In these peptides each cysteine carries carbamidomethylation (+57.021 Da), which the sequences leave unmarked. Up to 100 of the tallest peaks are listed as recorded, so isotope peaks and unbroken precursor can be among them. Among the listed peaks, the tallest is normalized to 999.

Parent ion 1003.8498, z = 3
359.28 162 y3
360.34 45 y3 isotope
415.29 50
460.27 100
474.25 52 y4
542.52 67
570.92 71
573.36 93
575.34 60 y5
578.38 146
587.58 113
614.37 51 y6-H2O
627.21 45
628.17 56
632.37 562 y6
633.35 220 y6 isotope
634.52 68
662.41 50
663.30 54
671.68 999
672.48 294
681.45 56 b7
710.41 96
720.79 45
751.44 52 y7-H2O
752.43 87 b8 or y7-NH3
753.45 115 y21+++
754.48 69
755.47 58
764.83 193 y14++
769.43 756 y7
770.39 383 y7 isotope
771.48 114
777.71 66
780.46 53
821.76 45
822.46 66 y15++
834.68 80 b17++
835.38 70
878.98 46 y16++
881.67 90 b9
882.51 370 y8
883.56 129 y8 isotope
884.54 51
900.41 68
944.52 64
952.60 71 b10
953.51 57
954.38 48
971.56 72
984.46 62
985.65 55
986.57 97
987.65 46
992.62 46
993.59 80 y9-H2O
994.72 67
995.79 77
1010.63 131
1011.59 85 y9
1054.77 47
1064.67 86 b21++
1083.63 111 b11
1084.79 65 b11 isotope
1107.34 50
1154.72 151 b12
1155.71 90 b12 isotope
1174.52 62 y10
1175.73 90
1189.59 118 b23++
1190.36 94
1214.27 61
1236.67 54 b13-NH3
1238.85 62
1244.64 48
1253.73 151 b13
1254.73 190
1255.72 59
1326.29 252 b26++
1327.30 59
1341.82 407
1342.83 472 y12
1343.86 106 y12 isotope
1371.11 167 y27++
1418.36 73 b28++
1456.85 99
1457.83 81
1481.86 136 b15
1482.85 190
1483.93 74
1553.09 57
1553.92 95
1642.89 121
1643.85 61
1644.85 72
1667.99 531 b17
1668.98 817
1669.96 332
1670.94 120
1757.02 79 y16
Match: IRPGASVAEAMAVLDADPAYQ[Deamidated]IHGTDALR, probability 60% or IRPGASVAEAMAVLDADPAYQIHGTDALR isolated at M+1, probability 10%
Measured neutral mass: 3008.528 Da

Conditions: The sample material stems from Cutibacterium granulosum DSM 20700. Peptides were produced with trypsin as the protease. Instrument: Orbitrap Fusion Lumos, CID. Fragment m/z values are accurate only to about 0.5.